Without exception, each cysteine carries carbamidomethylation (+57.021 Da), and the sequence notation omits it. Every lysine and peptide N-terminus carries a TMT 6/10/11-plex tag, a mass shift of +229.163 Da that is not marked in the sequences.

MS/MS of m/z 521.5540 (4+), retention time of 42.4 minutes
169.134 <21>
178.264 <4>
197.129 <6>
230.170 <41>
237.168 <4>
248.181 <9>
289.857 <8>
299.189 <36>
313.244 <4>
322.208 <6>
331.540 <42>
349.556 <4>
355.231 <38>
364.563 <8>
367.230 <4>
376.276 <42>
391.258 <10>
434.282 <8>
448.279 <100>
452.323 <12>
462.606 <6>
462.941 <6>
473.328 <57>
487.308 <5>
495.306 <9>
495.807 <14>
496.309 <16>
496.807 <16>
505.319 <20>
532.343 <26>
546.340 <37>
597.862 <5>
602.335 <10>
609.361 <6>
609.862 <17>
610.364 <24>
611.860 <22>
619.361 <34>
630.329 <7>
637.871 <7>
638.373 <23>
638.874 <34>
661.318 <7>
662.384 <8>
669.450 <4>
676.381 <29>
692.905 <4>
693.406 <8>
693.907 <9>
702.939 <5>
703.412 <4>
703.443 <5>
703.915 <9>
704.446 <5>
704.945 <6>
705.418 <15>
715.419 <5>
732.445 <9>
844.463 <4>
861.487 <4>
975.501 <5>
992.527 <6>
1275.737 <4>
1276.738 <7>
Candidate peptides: {"HGKNPVMELNEK": 0.99}
Formula: C83[13C]12H158N21[15N]3O25S
Matched intensity: 53%
Backbone bonds with an ion: 10 of 11
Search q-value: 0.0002
Residues the ladder does not order: G2-K3
Assignments: {"169.134": "internal PV-28", "197.129": "internal PV", "230.170": "whole tag", "299.189": "b4^3", "331.540": "b5^3", "364.563": "b6^3", "367.230": "b1", "376.276": "y1", "391.258": "b3^2", "448.279": "b4^2", "487.308": "y2-18", "496.807": "b5^2", "505.319": "y2", "546.340": "b6^2", "602.335": "y3-17", "611.860": "b7^2", "619.361": "y3", "676.381": "b8^2", "715.419": "y4-17", "732.445": "y4", "844.463": "y5-17", "861.487": "y5", "975.501": "y6-17", "992.527": "y6"}

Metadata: In terms of species, the sample is from Cricetulus griseus. The sample: tmt channels: CHO-K1-IgG cells, CHL-YN-IgG cells, lung tissue (triplicates); fraction: 12. The enzyme used for digestion was trypsin. Fragment spectra were generated by HCD and measured on Orbitrap Fusion Lumos.